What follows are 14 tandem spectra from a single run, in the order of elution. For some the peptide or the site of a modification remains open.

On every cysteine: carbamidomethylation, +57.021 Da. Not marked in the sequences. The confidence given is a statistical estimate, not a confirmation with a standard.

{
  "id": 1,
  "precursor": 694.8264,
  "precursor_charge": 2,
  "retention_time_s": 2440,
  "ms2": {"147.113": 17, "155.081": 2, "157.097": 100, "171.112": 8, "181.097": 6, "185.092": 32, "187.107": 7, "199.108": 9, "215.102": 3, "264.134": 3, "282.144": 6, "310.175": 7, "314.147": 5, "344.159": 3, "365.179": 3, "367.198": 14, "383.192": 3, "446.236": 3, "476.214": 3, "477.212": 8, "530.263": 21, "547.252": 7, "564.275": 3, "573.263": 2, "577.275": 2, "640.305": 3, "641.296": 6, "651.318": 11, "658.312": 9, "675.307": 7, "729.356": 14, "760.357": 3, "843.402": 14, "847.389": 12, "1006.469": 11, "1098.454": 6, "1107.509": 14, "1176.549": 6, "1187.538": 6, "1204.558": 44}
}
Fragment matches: 147.113 y1, 157.097 a2, 171.112 int(PT-CO), 181.097 int(PT-H2O), 185.092 b2, 199.108 int(PT), 264.134 b3-H2O, 282.144 b3, 310.175 y2, 314.147 int(NAQ), 365.179 y6++, 367.198 y3, 383.192 b4, 476.214 int(PTYN), 477.212 int(YNAQ), 530.263 y4, 547.252 int(PTYNA), 573.263 int(PPTYN), 641.296 y5-NH3, 651.318 y11++, 658.312 y5, 675.307 int(PTYNAQ), 729.356 y6, 843.402 y7, 1006.469 y8, 1107.509 y9, 1187.538 y10-NH3, 1204.558 y10
Peptide candidates:
1) SPPTYNAQYGYK (almost certain, 99%)

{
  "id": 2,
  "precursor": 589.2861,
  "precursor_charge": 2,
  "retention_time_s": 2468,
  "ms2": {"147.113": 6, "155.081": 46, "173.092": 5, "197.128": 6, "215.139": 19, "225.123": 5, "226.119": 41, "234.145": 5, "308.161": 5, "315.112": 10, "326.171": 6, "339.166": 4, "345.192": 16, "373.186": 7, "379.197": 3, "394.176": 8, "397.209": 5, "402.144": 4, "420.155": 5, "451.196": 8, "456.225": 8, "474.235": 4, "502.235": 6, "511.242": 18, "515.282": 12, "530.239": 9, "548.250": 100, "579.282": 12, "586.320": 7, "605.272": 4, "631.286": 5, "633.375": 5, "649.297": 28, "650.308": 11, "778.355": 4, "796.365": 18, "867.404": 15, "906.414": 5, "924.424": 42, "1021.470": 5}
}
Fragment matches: 147.113 y1, 155.081 int(PG), 197.128 int(VP), 226.119 int(PGA), 234.145 y2, 315.112 int(PGC), 373.186 int(PGAF), 394.176 y3, 402.144 int(PGCS), 451.196 y4, 474.235 int(PGAFT), 502.235 y10-H2O++, 511.242 y10++, 530.239 y5-H2O, 548.250 y5, 631.286 y6-H2O, 649.297 y6, 778.355 y7-H2O, 796.365 y7, 867.404 y8, 906.414 y9-H2O, 924.424 y9, 1021.470 y10
Peptide candidates:
1) GVPGAFTPGCSK (almost certain, 99%)

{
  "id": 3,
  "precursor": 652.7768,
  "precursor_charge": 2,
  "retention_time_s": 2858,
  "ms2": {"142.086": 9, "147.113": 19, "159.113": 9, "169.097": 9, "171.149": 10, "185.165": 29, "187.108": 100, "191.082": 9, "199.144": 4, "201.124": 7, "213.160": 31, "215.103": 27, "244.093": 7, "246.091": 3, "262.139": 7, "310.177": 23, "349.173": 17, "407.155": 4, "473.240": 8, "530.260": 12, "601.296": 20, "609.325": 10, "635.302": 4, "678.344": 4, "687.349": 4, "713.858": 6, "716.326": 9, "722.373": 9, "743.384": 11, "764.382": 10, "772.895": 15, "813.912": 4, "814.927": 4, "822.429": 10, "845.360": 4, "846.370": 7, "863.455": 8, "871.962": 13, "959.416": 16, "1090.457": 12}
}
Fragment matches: 147.113 y1, 187.108 a2, 215.103 b2, 244.093 int(NE), 246.091 int(MN), 310.177 y2, 407.155 int(DAGY), 473.240 y3, 530.260 y4, 601.296 y5, 716.326 y6, 845.360 y7, 959.416 y8, 1090.457 y9
Peptide candidates:
1) DVMNEDAGYYK (almost certain, 99%)

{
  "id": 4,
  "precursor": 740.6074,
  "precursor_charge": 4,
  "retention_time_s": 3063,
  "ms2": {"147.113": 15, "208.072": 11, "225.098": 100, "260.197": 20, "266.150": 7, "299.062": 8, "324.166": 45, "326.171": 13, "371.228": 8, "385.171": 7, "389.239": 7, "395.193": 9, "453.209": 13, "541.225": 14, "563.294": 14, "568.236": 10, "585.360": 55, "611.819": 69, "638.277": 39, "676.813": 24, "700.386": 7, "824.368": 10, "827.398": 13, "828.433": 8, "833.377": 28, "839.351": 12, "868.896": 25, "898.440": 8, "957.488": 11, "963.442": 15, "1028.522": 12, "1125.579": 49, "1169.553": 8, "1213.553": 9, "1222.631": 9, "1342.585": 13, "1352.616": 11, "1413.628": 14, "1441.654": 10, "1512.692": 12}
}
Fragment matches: 147.113 y1, 225.098 b2, 260.197 y2, 266.150 int(APP), 324.166 b3, 326.171 int(PVE), 371.228 y3-H2O, 385.171 int(APSE), 389.239 y3, 395.193 int(EAPP), 453.209 b4, 541.225 int(PAEQD), 563.294 y10++, 568.236 b5, 585.360 y5, 611.819 y11++, 638.277 int(PPAEQD), 676.813 b14++, 700.386 y6, 824.368 b25+++, 833.377 b17++, 839.351 b8, 868.896 b18++, 957.488 y8, 1028.522 y9, 1125.579 y10, 1222.631 y11, 1352.616 b14
Peptide candidates:
1) SHVEDGDVAGSRAAPSEAPPAEQDPVELK selected as M+1 (almost certain, 99%)

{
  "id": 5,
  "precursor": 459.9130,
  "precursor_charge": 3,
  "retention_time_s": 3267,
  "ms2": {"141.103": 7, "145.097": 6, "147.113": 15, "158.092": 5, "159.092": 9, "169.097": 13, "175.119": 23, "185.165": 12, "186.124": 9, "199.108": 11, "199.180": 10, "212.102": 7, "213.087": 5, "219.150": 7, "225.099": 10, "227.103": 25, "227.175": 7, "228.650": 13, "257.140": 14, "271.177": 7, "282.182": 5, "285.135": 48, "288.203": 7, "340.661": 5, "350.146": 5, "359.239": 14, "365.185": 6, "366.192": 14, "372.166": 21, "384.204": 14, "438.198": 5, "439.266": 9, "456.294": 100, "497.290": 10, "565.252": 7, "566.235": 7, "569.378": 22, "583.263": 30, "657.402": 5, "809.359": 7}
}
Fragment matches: 141.103 int(PA-CO), 158.092 y1-NH3, 169.097 int(PA), 175.119 y1, 199.108 int(PE-CO), 212.102 int(PN), 225.099 int(HS), 227.103 int(PE), 228.650 y4++, 257.140 a2, 271.177 y2-NH3, 282.182 int(IPA), 285.135 b2, 288.203 y2, 340.661 b6++, 359.239 y3, 372.166 b3, 438.198 int(PNPE), 439.266 y4-NH3, 456.294 y4, 565.252 b5-H2O, 566.235 b5-NH3, 569.378 y5, 583.263 b5, 809.359 b7
Peptide candidates:
1) FHSPNPEIPALR (almost certain, 99%)

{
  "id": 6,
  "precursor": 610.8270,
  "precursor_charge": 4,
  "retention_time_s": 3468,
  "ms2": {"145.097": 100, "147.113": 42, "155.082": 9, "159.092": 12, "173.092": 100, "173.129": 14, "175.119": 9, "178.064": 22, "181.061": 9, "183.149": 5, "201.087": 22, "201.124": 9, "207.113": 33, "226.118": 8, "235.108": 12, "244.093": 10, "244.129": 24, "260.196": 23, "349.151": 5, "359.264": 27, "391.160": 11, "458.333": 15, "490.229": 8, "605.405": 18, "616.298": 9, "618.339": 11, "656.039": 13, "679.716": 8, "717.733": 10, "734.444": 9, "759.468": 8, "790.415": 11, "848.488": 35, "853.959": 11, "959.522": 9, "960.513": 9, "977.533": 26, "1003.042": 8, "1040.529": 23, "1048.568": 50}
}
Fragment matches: 147.113 y1, 244.129 y2-H2O, 618.339 y16+++, 656.039 y17+++, 679.716 y18+++, 717.733 y19+++
Peptide candidates:
1) CQNALQQVVARQGRPVVICDK selected as M+1 (about even, 40%)

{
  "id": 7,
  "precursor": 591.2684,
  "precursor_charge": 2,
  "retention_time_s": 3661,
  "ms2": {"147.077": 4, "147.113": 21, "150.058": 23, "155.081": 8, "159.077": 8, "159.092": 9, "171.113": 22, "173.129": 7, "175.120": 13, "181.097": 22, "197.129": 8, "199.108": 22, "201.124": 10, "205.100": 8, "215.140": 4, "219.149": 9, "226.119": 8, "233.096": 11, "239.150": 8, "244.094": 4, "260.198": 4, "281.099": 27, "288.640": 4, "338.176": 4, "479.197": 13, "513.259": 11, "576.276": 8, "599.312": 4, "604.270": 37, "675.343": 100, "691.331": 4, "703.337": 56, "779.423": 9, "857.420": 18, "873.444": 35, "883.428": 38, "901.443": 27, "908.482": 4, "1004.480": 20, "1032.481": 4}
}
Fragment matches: 150.058 y1, 239.150 b2-NH3, 281.099 y2, 479.197 y4, 576.276 a5, 604.270 b5, 675.343 a6, 703.337 b6, 873.444 a8, 883.428 b8-H2O, 901.443 b8, 1004.480 a9, 1032.481 b9
Peptide candidates:
1) VRGMCVPTMM (more likely than not, 80%)

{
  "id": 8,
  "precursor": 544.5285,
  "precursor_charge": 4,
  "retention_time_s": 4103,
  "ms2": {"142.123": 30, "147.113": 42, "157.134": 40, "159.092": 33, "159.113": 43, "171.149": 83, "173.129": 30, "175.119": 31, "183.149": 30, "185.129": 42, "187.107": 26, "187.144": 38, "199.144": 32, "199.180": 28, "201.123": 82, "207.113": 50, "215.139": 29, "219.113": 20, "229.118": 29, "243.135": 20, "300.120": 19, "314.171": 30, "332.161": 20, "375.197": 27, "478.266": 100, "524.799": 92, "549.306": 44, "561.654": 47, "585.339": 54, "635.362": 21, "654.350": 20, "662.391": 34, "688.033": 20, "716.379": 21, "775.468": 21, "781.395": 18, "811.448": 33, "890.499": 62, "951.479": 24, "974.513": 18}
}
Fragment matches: 147.113 y1, 157.134 a2, 185.129 b2, 375.197 y3, 585.339 y5, 716.379 y6, 974.513 y8-NH3
Peptide candidates:
1) IAAYMQSDRFFKMPINNK selected as M+1 (highly likely, 85%)

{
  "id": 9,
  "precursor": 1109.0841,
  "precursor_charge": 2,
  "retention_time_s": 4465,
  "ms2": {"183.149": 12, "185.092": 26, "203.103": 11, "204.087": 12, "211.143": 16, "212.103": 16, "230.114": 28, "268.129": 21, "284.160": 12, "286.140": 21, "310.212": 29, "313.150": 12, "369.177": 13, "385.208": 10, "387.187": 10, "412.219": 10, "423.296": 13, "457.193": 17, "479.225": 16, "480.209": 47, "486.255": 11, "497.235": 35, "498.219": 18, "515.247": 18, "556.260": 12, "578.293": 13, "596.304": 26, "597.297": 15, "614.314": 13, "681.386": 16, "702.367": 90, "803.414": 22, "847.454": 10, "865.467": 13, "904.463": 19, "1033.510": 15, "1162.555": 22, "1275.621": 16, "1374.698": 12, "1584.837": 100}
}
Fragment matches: 183.149 int(PI-CO), 185.092 int(TT-H2O), 203.103 int(TT), 211.143 int(PI), 212.103 b2-H2O, 230.114 b2, 310.212 int(VPI), 313.150 b3-H2O, 423.296 int(PIVI), 457.193 int(PTEE), 486.255 y4-H2O, 515.247 b5-H2O, 556.260 int(PTEEV), 614.314 b6-H2O, 681.386 int(PIVIEE), 702.367 y6, 803.414 y7, 904.463 y8, 1033.510 y9, 1162.555 y10, 1275.621 y11, 1374.698 y12, 1584.837 y14
Peptide candidates:
1) QTTTTVPIVIEETTPTEEVK selected as M+1 (highly likely, 90%)

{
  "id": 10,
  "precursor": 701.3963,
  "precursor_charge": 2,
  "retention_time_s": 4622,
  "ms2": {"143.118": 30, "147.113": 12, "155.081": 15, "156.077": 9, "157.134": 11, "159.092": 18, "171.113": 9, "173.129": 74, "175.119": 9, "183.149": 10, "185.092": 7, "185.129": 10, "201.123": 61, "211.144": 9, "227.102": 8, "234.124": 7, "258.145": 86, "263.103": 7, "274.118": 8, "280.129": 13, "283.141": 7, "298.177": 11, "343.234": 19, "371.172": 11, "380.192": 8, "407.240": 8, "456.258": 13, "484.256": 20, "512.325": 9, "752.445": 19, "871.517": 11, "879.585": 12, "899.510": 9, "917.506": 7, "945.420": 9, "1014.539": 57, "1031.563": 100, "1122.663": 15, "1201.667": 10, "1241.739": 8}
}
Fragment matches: 143.118 int(LG-CO), 171.113 int(LG), 173.129 a2, 183.149 int(IP-CO), 201.123 b2, 211.144 int(IP), 258.145 b3, 263.103 y2-NH3, 280.129 y2, 1014.539 y9-NH3, 1031.563 y9, 1122.663 b11, 1201.667 y11
Peptide candidates:
1) SLGIPARVITNFN (about even, 60%)

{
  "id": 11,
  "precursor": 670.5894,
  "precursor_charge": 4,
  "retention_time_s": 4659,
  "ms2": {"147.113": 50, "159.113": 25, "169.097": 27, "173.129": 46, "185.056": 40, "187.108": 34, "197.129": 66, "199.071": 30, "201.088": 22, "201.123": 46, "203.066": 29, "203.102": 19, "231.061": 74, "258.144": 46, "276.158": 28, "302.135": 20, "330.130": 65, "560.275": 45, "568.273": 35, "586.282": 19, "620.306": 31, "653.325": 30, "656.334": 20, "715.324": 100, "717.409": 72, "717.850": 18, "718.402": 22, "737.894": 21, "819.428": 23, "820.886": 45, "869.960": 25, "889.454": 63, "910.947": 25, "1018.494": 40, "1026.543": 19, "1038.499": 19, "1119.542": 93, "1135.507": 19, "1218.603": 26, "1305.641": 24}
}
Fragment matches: 147.113 y1, 159.113 int(SV-CO), 169.097 int(PA), 173.129 int(VT-CO), 187.108 int(SV), 201.088 int(AE), 201.123 int(VT), 203.066 a2, 231.061 b2, 258.144 y2-H2O, 276.158 y2, 302.135 a3, 330.130 b3, 560.275 y9++, 653.325 y11++, 717.409 y5, 717.850 y12++, 889.454 y7, 910.947 y16++, 1018.494 y8, 1026.543 b10, 1119.542 y9, 1218.603 y10, 1305.641 y11
Peptide candidates:
1) DDVVTVKTPAFAESVTEGDVRWEK selected as M+1 (almost certain, 99%)

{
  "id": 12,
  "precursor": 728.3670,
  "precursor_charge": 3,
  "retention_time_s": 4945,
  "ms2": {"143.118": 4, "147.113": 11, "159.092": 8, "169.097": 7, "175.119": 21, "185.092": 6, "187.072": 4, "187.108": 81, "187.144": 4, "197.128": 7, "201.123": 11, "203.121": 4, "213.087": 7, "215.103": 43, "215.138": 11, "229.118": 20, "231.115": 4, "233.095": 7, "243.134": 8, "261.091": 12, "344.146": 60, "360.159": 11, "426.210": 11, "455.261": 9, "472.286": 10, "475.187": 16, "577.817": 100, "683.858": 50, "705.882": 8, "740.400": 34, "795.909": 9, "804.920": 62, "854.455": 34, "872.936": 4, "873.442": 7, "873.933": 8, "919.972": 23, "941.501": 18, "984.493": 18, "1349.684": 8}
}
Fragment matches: 175.119 y1, 185.092 int(PS), 187.108 a2, 201.123 int(SL), 203.121 int(MV-CO), 213.087 int(PD), 215.103 b2, 215.138 int(EI-CO), 229.118 int(VE), 231.115 int(MV), 233.095 int(EM-CO), 243.134 int(EI), 261.091 int(EM), 344.146 b3, 360.159 int(VEM), 426.210 int(PDGR), 455.261 y4-NH3, 472.286 y4, 475.187 b4, 577.817 y11++, 683.858 y13++, 740.400 y14++, 795.909 y15-H2O++, 804.920 y15++, 854.455 y16++, 919.972 y17++, 941.501 y9, 984.493 y18++, 1349.684 y13-NH3
Peptide candidates:
1) DVEMVEIPDGRPDSGIPSLR selected as M+1 (almost certain, 99%)

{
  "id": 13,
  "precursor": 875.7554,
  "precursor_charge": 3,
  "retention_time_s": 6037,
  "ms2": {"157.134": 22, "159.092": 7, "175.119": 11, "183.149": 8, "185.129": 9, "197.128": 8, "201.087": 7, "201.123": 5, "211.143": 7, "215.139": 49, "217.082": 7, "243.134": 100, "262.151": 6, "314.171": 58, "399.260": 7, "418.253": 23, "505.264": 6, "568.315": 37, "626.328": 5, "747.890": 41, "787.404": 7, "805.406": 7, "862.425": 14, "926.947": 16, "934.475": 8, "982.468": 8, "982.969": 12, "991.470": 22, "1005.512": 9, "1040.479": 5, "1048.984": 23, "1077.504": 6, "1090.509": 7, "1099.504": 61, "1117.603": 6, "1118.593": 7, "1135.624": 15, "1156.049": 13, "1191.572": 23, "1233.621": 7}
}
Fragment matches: 157.134 int(AI-CO), 175.119 y1, 185.129 int(AI), 201.087 int(EA), 215.139 a2, 217.082 int(TD), 243.134 b2, 262.151 y2, 314.171 b3, 418.253 y3, 568.315 y10++, 747.890 y13++, 787.404 y7-NH3, 805.406 y14++, 862.425 y15++, 926.947 y16++, 934.475 y8-NH3, 982.468 y17-H2O++, 982.969 y17-H2O++ isotope, 991.470 y17++, 1005.512 y9-NH3, 1048.984 y18++, 1090.509 y19-H2O++, 1099.504 y19++, 1117.603 y10-H2O, 1118.593 y10-NH3, 1135.624 y10, 1156.049 y20++, 1191.572 y21++, 1233.621 y11-NH3
Peptide candidates:
1) LEAITDEENDMLDLAFGLTDRSR selected as M+1 (almost certain, 99%)

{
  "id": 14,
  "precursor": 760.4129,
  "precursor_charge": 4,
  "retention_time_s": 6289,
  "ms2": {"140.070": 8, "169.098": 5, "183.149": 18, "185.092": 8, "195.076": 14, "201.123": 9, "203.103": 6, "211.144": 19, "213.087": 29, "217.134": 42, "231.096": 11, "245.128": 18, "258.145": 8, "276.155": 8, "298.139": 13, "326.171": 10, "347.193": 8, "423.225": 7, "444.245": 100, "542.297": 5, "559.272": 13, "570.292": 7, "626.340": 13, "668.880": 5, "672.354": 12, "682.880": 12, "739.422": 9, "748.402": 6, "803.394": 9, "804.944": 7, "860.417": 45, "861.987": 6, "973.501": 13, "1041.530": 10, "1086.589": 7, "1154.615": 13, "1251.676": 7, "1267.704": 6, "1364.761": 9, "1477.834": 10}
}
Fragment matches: 169.098 int(PA), 183.149 int(LP-CO), 203.103 a2, 211.144 int(LP), 213.087 b2-H2O, 217.134 int(PF-CO), 231.096 b2, 245.128 int(PF), 258.145 y2-H2O, 276.155 y2, 298.139 int(PAE), 326.171 b3-H2O, 347.193 y3, 423.225 b4-H2O, 444.245 y4, 559.272 y5, 570.292 b5-H2O, 626.340 b11-H2O++, 672.354 y6, 803.394 y7, 860.417 y8, 973.501 y9, 1086.589 y10, 1251.676 b11-H2O
Peptide candidates:
1) ETLPFPIIDDKNRDLAILLGMLDPAEK selected as M+1 (highly likely, 90%)

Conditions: The sample is from Equus caballus. For digestion, trypsin was used. These are HCD spectra.